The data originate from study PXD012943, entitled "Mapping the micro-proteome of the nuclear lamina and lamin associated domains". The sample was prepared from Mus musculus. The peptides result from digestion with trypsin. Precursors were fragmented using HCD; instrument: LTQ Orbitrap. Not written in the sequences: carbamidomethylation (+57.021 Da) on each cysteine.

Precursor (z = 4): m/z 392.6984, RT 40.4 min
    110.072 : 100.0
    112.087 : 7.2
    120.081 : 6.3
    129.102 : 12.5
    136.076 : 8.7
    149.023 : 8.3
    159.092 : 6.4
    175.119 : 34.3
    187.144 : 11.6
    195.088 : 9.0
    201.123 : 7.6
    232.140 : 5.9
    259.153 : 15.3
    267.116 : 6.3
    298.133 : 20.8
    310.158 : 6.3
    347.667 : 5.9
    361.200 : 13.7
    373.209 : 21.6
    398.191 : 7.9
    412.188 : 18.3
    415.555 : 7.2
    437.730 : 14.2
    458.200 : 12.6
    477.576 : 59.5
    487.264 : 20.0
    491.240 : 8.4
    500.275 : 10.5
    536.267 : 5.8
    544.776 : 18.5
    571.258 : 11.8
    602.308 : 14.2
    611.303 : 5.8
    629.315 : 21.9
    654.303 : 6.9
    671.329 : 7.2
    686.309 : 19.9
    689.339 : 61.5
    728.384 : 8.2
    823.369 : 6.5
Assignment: HGERDVEVERWR (99%)
Error: -0.4 ppm | Explained intensity: 67% | Backbone bonds with an ion: 10 of 11 | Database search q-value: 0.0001 | Order not fixed by the main ion series: V8-E9
Peak identities: 175.119 [y1 +R], 361.200 [y2 +W], 259.153 [y3^2 +R], 373.209 [y5^2 +VE], 437.730 [y6^2 +E], 487.264 [y7^2 +V], 544.776 [y8^2 +D], 415.555 [y9^3 +R], 477.576 [y11^3 +GE], 195.088 [b2 +HG], 298.133 [b5^2 +ERD], 347.667 [b6^2 +V], 823.369 [b7 +E], 412.188 [b7^2], 500.275 [y3-NH3], 629.315 [y4-NH3], 728.384 [y5-NH3], 536.267 [y8-NH3^2], 458.200 [internal GERD], 110.072 [imm(H)], 112.087 [imm(R-NH3)], 159.092 [imm(W)]